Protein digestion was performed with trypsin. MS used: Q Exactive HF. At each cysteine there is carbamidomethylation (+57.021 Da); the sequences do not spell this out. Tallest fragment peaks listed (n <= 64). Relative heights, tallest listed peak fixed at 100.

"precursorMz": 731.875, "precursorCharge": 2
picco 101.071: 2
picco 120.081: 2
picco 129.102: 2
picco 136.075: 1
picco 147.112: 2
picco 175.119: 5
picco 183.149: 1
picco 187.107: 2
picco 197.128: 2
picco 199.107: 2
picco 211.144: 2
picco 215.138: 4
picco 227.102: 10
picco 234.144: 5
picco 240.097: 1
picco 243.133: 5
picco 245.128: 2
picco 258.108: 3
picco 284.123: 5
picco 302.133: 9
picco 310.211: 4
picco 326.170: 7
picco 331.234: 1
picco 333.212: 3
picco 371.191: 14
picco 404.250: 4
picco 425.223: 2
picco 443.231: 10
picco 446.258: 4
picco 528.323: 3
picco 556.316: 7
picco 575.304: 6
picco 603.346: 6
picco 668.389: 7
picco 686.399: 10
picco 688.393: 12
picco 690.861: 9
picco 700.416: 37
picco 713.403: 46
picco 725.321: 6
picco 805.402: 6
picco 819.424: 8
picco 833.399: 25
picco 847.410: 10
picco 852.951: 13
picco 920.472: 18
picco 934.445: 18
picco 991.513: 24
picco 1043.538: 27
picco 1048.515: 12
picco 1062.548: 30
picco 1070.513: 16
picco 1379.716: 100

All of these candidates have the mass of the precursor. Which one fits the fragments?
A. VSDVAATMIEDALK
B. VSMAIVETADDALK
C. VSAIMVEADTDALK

Candidate A. b and y ions matched to peaks: 11 for A, 4 for B and 4 for C.

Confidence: 99%
What each peak is:
1062.55  y10
991.51  y9
920.47  y8
688.39  y6
302.13  b3
819.42  y7
575.30  y5
284.12  b3-H2O
446.26  y4
187.11  b2
147.11  y1
129.10  y1-H2O
331.23  y3